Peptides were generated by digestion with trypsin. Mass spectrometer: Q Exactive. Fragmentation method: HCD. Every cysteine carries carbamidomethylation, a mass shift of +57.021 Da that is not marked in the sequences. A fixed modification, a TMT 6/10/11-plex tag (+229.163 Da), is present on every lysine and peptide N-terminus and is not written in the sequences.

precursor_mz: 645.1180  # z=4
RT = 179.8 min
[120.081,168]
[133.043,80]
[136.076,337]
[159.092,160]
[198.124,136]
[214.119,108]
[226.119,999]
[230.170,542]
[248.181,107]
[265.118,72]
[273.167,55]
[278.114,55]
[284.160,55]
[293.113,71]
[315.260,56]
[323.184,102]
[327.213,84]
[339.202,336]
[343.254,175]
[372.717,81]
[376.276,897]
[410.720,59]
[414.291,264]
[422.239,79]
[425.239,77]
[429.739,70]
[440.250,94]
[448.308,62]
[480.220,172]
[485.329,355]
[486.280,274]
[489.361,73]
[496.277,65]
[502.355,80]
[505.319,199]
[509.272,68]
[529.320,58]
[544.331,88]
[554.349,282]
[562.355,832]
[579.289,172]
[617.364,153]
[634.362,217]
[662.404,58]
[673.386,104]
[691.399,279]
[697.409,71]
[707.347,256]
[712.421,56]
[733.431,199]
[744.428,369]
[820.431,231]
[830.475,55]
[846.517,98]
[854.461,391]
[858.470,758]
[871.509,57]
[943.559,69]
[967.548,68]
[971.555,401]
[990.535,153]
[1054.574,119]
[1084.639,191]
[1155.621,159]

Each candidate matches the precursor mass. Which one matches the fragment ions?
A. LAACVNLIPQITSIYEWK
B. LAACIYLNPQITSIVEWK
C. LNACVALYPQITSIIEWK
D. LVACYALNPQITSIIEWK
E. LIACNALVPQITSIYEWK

The answer is A, LAACVNLIPQITSIYEWK. b and y ions matched: 14 for A, 6 for B, 6 for C, 6 for D and 9 for E.

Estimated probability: 99%
Fragment annotation:
- 133.043: imm C(cam)
- 136.076: imm Y
- 159.092: imm W
- 198.124: internal PQ-CO
- 214.119: internal VN
- 226.119: internal PQ
- 230.170: whole tag
- 265.118: internal YE-CO
- 273.167: y(2)-NH3 2+
- 293.113: internal YE
- 315.260: a(1)
- 339.202: internal IPQ
- 343.254: b(1)
- 376.276: y(1)
- 414.291: b(2)
- 440.250: internal PQIT
- 485.329: b(3)
- 562.355: y(2)
- 673.386: y(3)-H2O
- 691.399: y(3)
- 744.428: b(5)
- 830.475: a(6)
- 854.461: y(4)
- 858.470: b(6)
- 943.559: a(7)
- 967.548: y(5)
- 971.555: b(7)
- 1054.574: y(6)
- 1084.639: b(8)
- 1155.621: y(7)